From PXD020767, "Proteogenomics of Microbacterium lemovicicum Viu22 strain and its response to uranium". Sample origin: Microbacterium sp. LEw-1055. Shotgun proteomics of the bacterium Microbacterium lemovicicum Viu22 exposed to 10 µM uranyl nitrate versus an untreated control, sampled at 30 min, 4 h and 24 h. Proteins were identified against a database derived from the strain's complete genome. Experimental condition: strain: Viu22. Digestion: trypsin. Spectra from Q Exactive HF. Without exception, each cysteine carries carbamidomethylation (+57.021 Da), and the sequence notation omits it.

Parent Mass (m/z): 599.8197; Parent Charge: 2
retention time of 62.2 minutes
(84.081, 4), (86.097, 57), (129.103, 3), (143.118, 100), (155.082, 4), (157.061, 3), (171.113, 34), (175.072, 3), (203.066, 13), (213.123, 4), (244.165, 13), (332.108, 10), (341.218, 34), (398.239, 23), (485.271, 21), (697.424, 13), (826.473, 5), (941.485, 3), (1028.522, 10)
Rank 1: GLSDEVLSGPPK, firm, 99%
Elemental formula: C52H87N13O19
Monoisotopic mass: 1197.6241 Da
Intensity explained: 98%
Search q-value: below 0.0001
Observed mass: 1197.625 Da
Order taken from the database: G1-L2, V6-L7, P11-K12
Explained peaks: y2 244.165 | y3 341.218 | y4 398.239 | y5 485.271 | y7 697.424 | y8 826.473 | y9 941.485 | y10 1028.522 | b2 171.113 | y1-H2O 129.103 | a2 143.118 | int GP 155.082 | int SD-CO 175.072 | int SD 203.066 | int SDE 332.108 | immonium K-NH3 84.081 | immonium L/I 86.097